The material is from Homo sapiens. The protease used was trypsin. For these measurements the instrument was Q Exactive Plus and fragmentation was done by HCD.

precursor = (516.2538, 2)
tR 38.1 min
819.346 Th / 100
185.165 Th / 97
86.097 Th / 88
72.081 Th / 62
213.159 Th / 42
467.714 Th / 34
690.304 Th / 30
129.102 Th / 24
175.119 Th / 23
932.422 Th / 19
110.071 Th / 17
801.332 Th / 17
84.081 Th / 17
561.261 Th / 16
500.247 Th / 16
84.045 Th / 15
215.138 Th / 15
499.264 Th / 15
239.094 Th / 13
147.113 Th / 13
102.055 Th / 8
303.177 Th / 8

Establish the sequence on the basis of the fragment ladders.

Precursor neutral mass is 1030.493 Da (m/z 516.2538, charge state 2+).

Start at 19.018 (water plus a proton) and follow the y series from the C-terminus:
y1 175.119: +156.101 = R
y2 303.177: +128.058 = Q
y4 561.261: +258.084 = perhaps E + E
y5 690.304: +129.043 = E
y6 819.346: +129.042 = E
y7 932.422: +113.076 = L/I
Step from the last y ion to MH+: 99.08 = V

Combined: VLEE<258.084>QR. These steps give only the mass of each gap. Any L could be I.

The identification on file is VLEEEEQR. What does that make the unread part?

- EE: calculated 258.085, observed 258.084
Total: 1030.493 Da calculated, 1030.493 Da from the precursor.

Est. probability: 99%
Fragment annotation: 72.081 imm(V) | 84.045 imm(E-18) | 86.097 imm(L/I) | 102.055 imm(E) | 175.119 y1 | 185.165 a2 | 213.159 b2 | 303.177 y2 | 561.261 y4 | 690.304 y5 | 801.332 y6-18 | 819.346 y6 | 932.422 y7